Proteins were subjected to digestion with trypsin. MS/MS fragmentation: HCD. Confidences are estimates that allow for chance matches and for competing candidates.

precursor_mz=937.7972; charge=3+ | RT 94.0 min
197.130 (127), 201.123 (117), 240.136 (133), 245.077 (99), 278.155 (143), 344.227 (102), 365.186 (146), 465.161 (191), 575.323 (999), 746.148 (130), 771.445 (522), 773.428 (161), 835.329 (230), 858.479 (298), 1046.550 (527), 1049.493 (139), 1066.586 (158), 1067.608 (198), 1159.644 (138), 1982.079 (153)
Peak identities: 278.155: y2, 365.186: y3, 575.323: y5, 771.445: y7, 858.479: y8, 1046.550: y10, 1159.644: y11, 465.161: b4, 835.329: b7, 197.130: internal PV, 201.123: internal SL
Peptide call: FSDDPSWTLC[Carbamidomethyl]SVVASLSTSPVPLSMK (good)
Theoretical neutral mass: 2810.3507 Da; Intensity explained: 73%; Bonds covered: 9 of 25; Residues whose order the peaks leave open: F1-D4, P5-W7, T8-S15, S17-T18, P20-V21, P22-L23, M25-K26